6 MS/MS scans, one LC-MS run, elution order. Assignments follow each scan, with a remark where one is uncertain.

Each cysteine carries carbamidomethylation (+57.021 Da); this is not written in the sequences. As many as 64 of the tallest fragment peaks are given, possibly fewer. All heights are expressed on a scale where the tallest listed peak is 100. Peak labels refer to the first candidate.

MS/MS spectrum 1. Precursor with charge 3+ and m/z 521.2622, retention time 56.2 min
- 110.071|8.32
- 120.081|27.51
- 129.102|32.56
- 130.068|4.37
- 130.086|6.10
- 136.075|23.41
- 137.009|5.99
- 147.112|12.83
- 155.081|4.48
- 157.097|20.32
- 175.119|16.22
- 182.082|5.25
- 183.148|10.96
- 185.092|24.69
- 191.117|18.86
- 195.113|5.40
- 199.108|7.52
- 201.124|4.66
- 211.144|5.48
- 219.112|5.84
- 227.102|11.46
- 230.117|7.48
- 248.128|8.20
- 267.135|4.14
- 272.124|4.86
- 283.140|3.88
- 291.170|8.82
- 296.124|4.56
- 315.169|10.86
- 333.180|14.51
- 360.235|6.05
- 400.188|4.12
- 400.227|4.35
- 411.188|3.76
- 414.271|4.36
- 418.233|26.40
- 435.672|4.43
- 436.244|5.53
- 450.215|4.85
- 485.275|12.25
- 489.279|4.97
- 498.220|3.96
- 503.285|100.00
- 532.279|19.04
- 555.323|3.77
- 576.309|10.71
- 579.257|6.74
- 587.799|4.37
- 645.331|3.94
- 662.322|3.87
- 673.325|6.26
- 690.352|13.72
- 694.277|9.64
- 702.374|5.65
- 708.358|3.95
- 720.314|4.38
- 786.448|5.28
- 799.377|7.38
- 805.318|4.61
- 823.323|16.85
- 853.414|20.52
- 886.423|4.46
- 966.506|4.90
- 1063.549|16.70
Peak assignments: 136.075 (imm(Y)) | 157.097 (a2) | 175.119 (y1) | 185.092 (b2) | 272.124 (b3) | 360.235 (y3) | 411.188 (internal PSPE) | 489.279 (y4) | 498.220 (b5) | 532.279 (y9^2) | 576.309 (y5) | 587.799 (y10-18^2) | 645.331 (y11^2) | 673.325 (y6-17) | 690.352 (y6) | 708.358 (b7) | 853.414 (y7) | 966.506 (y8) | 1063.549 (y9)
Leading candidate: SPSPEPIYNSEGKR via the M+1 peak, probability 0.99

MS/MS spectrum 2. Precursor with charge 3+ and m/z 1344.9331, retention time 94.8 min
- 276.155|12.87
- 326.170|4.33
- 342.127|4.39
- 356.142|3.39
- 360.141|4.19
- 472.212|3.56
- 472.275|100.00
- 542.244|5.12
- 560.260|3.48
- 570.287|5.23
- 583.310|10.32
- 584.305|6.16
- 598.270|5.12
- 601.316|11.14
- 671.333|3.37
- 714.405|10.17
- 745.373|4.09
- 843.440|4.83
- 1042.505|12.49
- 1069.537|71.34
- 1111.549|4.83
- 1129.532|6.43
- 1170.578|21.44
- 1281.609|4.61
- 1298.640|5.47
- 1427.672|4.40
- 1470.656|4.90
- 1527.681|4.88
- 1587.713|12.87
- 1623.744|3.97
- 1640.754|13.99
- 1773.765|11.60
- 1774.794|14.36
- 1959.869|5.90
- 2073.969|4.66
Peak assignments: 276.155 (y2) | 326.170 (internal EPV) | 342.127 (b3-18) | 356.142 (internal PEE) | 360.141 (b3) | 472.275 (y4) | 542.244 (b5-18) | 560.260 (b5) | 583.310 (y5-18) | 598.270 (internal PEELE) | 601.316 (y5) | 671.333 (b6-17) | 714.405 (y6) | 745.373 (b7) | 843.440 (y7) | 1042.505 (b10) | 1069.537 (y9) | 1129.532 (b11) | 1170.578 (y10) | 1281.609 (y11-17) | 1298.640 (y11) | 1427.672 (y12) | 1470.656 (b14) | 1527.681 (b15) | 1587.713 (y13) | 1623.744 (b16-17) | 1640.754 (b16) | 1773.765 (y15) | 1959.869 (y17)
Leading candidate: ETEVTKGPAESPDEGITTTEGEGECEQTPEELEPVEK via the M+1 peak, probability 0.99

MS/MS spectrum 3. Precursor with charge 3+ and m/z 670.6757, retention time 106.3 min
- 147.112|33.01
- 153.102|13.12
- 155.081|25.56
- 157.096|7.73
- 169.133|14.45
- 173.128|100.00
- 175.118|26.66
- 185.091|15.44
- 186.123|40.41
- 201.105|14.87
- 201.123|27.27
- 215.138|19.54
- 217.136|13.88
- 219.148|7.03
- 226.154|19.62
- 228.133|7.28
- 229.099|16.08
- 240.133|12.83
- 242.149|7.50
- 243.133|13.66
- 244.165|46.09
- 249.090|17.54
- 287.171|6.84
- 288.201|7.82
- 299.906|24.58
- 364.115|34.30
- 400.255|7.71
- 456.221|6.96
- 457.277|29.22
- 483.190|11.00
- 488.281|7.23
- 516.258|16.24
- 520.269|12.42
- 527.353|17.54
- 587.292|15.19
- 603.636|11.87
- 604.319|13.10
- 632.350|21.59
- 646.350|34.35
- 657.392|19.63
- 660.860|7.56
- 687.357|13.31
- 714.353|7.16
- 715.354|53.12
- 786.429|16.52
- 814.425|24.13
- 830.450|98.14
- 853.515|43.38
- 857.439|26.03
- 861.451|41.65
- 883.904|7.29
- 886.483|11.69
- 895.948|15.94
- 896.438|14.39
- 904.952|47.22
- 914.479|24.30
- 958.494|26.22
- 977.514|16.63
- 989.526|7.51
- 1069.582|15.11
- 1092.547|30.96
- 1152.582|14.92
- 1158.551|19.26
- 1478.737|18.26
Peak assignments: 147.112 (y1) | 173.128 (a2) | 201.123 (b2) | 520.269 (y5) | 603.636 (y16^3) | 714.353 (internal PDRTPF) | 715.354 (internal PDRTPF+i) | 857.439 (y8) | 895.948 (y16-18^2) | 896.438 (y16-17^2) | 904.952 (y16^2) | 914.479 (b8) | 958.494 (y9) | 1152.582 (b10)
Leading candidate: SLPDRTPFHTSLHQGTSK via the M+1 peak, probability 0.65; other, probability 0.35

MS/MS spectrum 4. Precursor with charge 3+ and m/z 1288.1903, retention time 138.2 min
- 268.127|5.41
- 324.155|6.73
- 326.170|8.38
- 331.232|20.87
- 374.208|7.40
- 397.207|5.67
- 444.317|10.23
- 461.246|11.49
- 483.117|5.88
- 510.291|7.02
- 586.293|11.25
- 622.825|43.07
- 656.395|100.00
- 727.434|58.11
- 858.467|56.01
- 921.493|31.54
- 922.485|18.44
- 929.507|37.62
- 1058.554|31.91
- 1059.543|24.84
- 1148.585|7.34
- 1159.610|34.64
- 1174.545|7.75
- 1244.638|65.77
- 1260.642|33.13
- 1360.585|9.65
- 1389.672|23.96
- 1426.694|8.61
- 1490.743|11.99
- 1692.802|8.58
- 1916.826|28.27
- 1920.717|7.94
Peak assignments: 326.170 (internal PDI) | 331.232 (y3) | 397.207 (internal APDI) | 444.317 (y4) | 510.291 (internal PDILA) | 656.395 (y6) | 727.434 (y7) | 858.467 (y8) | 929.507 (y9) | 1058.554 (y10) | 1159.610 (y11) | 1260.642 (y12) | 1389.672 (y13) | 1490.743 (y14) | 1692.802 (y16)
Leading candidate: IDEPSTPYHSM[+15.9949]MGDDEDACSDTETTEAMAPDILAK via the M+3 peak, probability 0.35; IDEPSTPYHSMM[+15.9949]GDDEDACSDTETTEAMAPDILAK via the M+3 peak, probability 0.35; IDEP[+15.9949]STPYHSMMGDDEDACSDTETTEAMAPDILAK via the M+3 peak, probability 0.10; IDEPSTP[+15.9949]YHSMMGDDEDACSDTETTEAMAPDILAK via the M+3 peak, probability 0.10
These differ only in where the modification sits.

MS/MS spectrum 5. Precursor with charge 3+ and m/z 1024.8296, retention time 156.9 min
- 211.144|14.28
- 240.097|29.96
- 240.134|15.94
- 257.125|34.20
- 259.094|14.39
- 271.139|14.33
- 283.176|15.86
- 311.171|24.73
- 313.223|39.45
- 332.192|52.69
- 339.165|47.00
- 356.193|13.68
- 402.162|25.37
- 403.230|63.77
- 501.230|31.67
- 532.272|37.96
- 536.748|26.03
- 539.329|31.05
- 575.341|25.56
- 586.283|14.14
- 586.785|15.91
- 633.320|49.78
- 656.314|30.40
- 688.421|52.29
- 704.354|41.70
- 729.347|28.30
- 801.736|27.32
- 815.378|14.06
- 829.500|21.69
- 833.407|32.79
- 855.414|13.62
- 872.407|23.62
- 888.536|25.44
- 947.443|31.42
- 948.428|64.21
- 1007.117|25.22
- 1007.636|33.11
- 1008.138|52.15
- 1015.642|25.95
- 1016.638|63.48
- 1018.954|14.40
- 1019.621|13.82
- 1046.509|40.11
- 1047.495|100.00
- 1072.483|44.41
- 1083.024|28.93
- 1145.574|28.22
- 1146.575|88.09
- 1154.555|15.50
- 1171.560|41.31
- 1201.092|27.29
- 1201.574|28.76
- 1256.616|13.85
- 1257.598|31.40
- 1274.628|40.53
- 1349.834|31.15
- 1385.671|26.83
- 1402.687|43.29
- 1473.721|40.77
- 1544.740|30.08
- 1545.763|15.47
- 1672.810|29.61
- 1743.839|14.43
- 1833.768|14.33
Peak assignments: 240.097 (b2-17) | 257.125 (b2) | 271.139 (internal AAQ) | 332.192 (y3) | 339.165 (b3-17) | 356.193 (b3) | 403.230 (y4) | 532.272 (y5) | 633.320 (y6) | 704.354 (y7) | 815.378 (y8-18) | 833.407 (y8) | 872.407 (b8) | 948.428 (y9) | 1047.495 (y10) | 1072.483 (b10) | 1146.575 (y11) | 1171.560 (b11) | 1256.616 (y12-18) | 1257.598 (y12-17) | 1274.628 (y12) | 1385.671 (y13-17) | 1402.687 (y13) | 1473.721 (y14) | 1544.740 (y15) | 1672.810 (y17) | 1743.839 (y18)
Leading candidate: QQVEGTTQEAVSAAGAAAQQVVDQ[+0.9840]ATEAGQK, probability 0.98

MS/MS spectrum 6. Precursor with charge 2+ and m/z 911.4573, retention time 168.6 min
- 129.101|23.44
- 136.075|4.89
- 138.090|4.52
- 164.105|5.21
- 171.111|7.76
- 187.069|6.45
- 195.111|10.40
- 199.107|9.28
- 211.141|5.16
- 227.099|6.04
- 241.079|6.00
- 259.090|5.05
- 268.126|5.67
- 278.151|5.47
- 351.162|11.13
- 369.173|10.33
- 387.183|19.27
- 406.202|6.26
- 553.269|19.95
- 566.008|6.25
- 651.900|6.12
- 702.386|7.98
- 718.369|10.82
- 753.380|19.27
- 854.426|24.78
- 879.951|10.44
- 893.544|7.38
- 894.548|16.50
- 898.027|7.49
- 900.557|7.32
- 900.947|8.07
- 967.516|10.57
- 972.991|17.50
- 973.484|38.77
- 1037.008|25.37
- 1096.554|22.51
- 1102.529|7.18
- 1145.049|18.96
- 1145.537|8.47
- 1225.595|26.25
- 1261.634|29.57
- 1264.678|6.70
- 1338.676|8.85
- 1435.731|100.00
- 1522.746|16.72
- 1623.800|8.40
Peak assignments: 171.111 (a2) | 199.107 (b2) | 211.141 (internal PL) | 241.079 (internal EE-18) | 259.090 (internal EE) | 369.173 (b4-18) | 387.183 (b4) | 406.202 (y4) | 553.269 (y5) | 718.369 (y13^2) | 753.380 (y7) | 854.426 (y8) | 967.516 (y9) | 1096.554 (y10) | 1225.595 (y11) | 1338.676 (y12) | 1435.731 (y13) | 1522.746 (y14) | 1623.800 (y15)
Leading candidate: TPTSPLEELTSLFSSGR, probability 0.90

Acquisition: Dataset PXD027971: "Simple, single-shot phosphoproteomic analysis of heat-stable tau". The study's record names Macaca mulatta and Rattus norvegicus. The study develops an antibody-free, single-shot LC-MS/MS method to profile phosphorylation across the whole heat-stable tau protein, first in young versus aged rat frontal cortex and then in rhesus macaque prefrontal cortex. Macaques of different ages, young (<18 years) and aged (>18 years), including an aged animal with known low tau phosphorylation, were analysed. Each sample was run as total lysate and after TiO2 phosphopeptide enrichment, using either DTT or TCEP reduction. Recorded for this sample: material: dorsolateral prefrontal cortex; time: 19.5 years of age; age group: aged, low tau phosphorylation; extract: heat-stable fraction, total lysate (unenriched). The protease here was trypsin. Instrument: Q Exactive.